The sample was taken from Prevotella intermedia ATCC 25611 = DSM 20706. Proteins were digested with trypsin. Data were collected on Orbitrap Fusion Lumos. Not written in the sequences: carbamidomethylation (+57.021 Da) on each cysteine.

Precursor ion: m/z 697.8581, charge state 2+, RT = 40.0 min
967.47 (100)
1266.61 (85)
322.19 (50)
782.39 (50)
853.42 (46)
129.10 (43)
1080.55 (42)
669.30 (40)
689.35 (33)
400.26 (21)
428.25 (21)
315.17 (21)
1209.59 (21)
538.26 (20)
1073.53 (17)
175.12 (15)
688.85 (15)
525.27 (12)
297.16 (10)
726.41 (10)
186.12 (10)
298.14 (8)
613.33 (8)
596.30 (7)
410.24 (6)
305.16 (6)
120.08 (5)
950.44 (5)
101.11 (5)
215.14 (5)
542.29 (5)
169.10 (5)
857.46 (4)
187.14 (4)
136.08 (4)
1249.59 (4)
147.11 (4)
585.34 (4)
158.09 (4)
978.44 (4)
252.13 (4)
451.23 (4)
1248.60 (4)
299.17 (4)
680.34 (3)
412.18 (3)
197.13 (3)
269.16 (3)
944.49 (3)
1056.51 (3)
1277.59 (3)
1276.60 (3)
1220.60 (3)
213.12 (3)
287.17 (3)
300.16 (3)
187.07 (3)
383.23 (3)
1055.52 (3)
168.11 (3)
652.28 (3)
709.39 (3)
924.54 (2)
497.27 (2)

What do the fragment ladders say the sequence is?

The neutral mass calculated from the precursor m/z 697.8581 and charge 2+ is 1393.702 Da.

Beginning at water plus a proton (19.018), read the y ions from the C-terminus:
y1 175.12: +156.10 = R
y2 322.19: +147.07 = F
y3 451.23: +129.04 = E
y4 538.26: +87.03 = S
y5 669.30: +131.04 = M
y6 782.39: +113.09 = L/I
y7 853.42: +71.03 = A
y8 967.47: +114.05 = N
y9 1080.55: +113.08 = L/I
y10 1209.59: +129.04 = E
y11 1266.61: +57.02 = G
Taking the last y ion from MH+ leaves 128.10 = K

Stepping through the b ions from the N-terminus, beginning from a proton (1.007):
b2 186.12: +185.11 = a gap that fits G + K (order open)
b3 315.17: +129.05 = E
b4 428.25: +113.08 = L/I
b5 542.29: +114.04 = N
b6 613.33: +71.04 = A
b7 726.41: +113.08 = L/I
b8 857.46: +131.05 = M
b9 944.49: +87.03 = S
b10 1073.53: +129.04 = E
b11 1220.60: +147.07 = F
(MH+ - H2O) less the final b ion: 156.10 = R

With a calculated mass of 1393.702 Da, KGEINALMSEFR is the matched peptide. Note that the steps do not separate L from I.

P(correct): 0.99
Ion assignments:
101.11 → a1
120.08 → F immonium
158.09 → y1-NH3
168.11 → b2-H2O
169.10 → b2-NH3
175.12 → y1
186.12 → b2
187.07 → int(GE)
287.17 → a3
297.16 → b3-H2O
298.14 → b3-NH3
299.17 → int(INA)
300.16 → int(GEI)
305.16 → y2-NH3
315.17 → b3
322.19 → y2
400.26 → a4
410.24 → b4-H2O
428.25 → b4
451.23 → y3
525.27 → b5-NH3
538.26 → y4
542.29 → b5
585.34 → a6
596.30 → b6-NH3
613.33 → b6
652.28 → y5-NH3
669.30 → y5
688.85 → precursor-H2O++
689.35 → precursor-NH3++
709.39 → b7-NH3
726.41 → b7
782.39 → y6
853.42 → y7
857.46 → b8
944.49 → b9
950.44 → y8-NH3
967.47 → y8
1055.52 → b10-H2O
1056.51 → b10-H2O isotope
1073.53 → b10
1080.55 → y9
1209.59 → y10
1220.60 → b11
1248.60 → y11-H2O
1249.59 → y11-NH3
1266.61 → y11